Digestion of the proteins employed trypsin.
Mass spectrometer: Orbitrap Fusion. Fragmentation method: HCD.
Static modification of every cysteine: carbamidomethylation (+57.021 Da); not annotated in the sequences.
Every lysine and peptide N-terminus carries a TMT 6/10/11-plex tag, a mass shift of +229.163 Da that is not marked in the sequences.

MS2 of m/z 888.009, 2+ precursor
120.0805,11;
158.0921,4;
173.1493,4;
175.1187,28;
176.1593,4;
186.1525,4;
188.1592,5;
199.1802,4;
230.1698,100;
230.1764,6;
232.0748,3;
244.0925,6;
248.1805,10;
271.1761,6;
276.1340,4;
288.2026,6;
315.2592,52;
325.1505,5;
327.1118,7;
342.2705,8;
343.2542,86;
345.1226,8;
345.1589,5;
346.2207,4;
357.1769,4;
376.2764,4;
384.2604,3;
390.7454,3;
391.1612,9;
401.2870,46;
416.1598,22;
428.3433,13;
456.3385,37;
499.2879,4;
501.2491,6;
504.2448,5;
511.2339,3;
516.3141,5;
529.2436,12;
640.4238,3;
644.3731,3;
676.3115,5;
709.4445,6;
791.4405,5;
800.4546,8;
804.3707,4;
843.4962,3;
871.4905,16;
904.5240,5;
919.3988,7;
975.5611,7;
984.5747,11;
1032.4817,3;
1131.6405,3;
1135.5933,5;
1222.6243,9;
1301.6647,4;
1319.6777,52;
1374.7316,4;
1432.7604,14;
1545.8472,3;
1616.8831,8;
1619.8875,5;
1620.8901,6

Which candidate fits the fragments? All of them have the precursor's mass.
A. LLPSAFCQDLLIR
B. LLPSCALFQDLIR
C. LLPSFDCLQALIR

Option B. For the b and y ions, the match counts are 11 for A, 20 for B and 11 for C.

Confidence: 99%
Peak labels:
- 120.08: immonium F
- 158.09: y1-17
- 175.12: y1
- 230.17: intact tag
- 232.07: internal-CA
- 244.09: internal-QD
- 271.18: y2-17
- 276.13: internal-FQ
- 288.20: y2
- 315.26: a1
- 327.11: internal-PSC-18
- 343.25: b1
- 345.12: internal-PSC
- 345.16: internal-CAL
- 357.18: internal-QDL
- 384.26: y3-17
- 391.16: internal-FQD
- 401.29: y3
- 416.16: internal-PSCA
- 428.34: a2
- 456.34: b2
- 499.29: y4-17
- 504.24: internal-LFQD
- 516.31: y4
- 529.24: internal-PSCAL
- 640.42: b4
- 644.37: y5
- 676.31: internal-PSCALF
- 791.44: y6
- 800.45: b5
- 843.50: a6
- 871.49: b6
- 904.52: y7
- 975.56: y8
- 984.57: b7
- 1131.64: b8
- 1135.59: y9
- 1222.62: y10
- 1301.66: y11-18
- 1319.68: y11
- 1374.73: b10
- 1432.76: y12